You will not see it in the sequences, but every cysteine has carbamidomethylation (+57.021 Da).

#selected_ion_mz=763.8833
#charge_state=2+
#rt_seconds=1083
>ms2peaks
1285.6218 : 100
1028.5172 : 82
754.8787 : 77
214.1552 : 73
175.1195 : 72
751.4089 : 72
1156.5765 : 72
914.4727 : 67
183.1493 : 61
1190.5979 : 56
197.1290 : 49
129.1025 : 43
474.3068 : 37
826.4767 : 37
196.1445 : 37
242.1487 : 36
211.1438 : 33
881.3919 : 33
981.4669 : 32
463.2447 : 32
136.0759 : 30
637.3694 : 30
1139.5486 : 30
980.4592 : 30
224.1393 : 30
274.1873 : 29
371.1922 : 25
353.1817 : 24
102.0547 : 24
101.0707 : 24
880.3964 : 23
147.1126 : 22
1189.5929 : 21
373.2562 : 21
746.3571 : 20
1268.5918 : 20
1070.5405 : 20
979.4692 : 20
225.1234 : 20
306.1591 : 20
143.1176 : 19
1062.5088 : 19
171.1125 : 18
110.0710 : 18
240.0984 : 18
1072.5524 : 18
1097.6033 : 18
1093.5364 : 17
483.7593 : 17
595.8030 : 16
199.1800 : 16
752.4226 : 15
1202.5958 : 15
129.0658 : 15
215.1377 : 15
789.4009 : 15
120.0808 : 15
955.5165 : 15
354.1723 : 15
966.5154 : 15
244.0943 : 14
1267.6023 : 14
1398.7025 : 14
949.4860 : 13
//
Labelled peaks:
m/z 175.1195: y1
m/z 274.1873: y2
m/z 373.2562: y3
m/z 474.3068: y4
m/z 637.3694: y5
m/z 751.4089: y6
m/z 914.4727: y7
m/z 1028.5172: y8
m/z 1156.5765: y9
m/z 1285.6218: y10
m/z 1398.7025: y11
m/z 242.1487: b2
m/z 371.1922: b3
m/z 1139.5486: y9-17
m/z 1267.6023: y10-18
m/z 1268.5918: y10-17
m/z 224.1393: b2-18
m/z 225.1234: b2-17
m/z 353.1817: b3-18
m/z 101.0707: a1
m/z 214.1552: a2
m/z 754.8787: parent-18(2+)
m/z 102.0547: immonium E
m/z 136.0759: immonium Y
Top candidate: QLEQNYNYTVVR, probability 99%
Share of listed intensity explained: 52%; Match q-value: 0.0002; Order taken from the database: none

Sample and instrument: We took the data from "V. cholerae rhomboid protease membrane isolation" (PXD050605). The sample derives from Vibrio cholerae O1 biovar El Tor str. N16961. Sample details: strain: N16961; material: membrane fraction; fraction: gel band 10. Protein cleavage by trypsin. Acquisition was done on Orbitrap Fusion Lumos.